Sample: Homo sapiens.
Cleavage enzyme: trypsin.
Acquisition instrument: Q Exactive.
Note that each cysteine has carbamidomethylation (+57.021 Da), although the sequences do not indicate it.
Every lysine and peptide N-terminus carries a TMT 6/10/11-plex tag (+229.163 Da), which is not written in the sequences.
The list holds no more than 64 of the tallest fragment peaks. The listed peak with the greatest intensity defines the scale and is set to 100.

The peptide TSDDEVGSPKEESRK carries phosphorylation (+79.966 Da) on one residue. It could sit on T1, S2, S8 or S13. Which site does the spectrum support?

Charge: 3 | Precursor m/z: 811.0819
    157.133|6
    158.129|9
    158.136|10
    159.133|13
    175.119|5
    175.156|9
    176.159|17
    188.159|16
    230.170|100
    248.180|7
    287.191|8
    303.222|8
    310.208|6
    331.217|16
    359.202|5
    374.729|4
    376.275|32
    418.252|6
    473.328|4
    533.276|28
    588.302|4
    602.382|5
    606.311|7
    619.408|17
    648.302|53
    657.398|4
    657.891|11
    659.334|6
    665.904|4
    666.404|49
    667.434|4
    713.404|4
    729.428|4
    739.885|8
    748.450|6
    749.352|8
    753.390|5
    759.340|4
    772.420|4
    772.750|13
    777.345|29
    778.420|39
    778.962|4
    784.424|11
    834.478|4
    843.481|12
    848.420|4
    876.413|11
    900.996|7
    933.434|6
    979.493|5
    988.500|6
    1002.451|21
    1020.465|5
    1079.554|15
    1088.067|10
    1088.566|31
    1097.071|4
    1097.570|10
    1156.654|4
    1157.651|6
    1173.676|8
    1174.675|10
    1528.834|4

The location is S8: TSDDEVGS[+79.9663]PKEESRK. With the modification on S8 there is a fit to y3 at 619.408, y7^2 at 666.404 and y4 at 748.450; with it on S13 there is not. Ion evidence (b3 at 533.276, b4 at 648.302 and b5 at 777.345) fits S8, not S2. Fits S8, not T1: b3 at 533.276, b4 at 648.302 and b5 at 777.345.

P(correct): 0.99
Annotated peaks: 230.17 = tag ion, 648.30 = b4, 666.40 = y7^2, 778.42 = y9^2, 376.28 = y1, 777.35 = b5, 533.28 = b3, 1002.45 = b8-H3PO4, 619.41 = y3, 331.22 = b1, 843.48 = y11-H3PO4^2, 876.41 = b6, 657.89 = y7-NH3^2, 303.22 = a1, 749.35 = a5, 901.00 = y12-H3PO4^2, 933.43 = b7, 418.25 = b2, 748.45 = y4, 310.21 = y3^2, 602.38 = y3-NH3, 979.49 = b14-H3PO4^2, 729.43 = y9-H3PO4^2, 713.40 = int PKEE, 759.34 = b5-H2O, 778.96 = y10-H3PO4^2, 657.40 = y7-H2O^2, 374.73 = y4^2, 848.42 = a6